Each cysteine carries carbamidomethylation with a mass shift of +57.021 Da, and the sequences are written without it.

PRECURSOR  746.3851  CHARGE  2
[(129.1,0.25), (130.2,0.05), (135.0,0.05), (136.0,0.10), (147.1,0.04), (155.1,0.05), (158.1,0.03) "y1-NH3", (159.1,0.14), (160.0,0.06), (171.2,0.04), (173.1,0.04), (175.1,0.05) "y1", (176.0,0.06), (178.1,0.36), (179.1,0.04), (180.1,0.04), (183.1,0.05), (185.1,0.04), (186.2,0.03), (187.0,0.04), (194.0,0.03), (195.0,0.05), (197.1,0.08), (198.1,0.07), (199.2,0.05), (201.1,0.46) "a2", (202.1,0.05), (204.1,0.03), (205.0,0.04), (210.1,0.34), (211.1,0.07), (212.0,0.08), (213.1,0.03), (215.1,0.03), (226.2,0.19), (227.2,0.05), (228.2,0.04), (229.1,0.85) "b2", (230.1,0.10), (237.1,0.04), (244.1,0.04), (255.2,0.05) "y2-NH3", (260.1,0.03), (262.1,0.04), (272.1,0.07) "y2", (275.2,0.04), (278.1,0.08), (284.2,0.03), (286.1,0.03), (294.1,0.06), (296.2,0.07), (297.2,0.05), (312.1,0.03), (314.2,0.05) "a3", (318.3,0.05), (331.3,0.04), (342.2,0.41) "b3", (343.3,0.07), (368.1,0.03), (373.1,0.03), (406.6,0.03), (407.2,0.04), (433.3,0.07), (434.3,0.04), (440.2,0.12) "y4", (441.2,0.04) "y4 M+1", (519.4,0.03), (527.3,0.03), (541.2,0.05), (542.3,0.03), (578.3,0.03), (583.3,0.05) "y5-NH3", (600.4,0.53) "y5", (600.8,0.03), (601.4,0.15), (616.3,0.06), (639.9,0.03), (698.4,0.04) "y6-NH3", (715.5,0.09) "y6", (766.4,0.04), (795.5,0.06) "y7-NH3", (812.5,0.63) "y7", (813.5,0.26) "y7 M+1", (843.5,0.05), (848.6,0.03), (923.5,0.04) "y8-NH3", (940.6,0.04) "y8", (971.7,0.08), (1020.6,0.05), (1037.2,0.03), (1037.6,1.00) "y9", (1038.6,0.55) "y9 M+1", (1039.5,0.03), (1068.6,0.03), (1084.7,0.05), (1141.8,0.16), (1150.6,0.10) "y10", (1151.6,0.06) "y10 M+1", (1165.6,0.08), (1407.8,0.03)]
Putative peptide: DLLLPQPDCPAPR 99%
Molecular formula: C65H106N18O20S
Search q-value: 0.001
Cleavage: one end was not made by the enzyme
Stretches of unproven order: D1-L2, P10-A11

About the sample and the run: Proteins were subjected to digestion with trypsin. Precursors were fragmented using HCD. Low-resolution MS/MS; allow 0.5 m/z on fragment masses.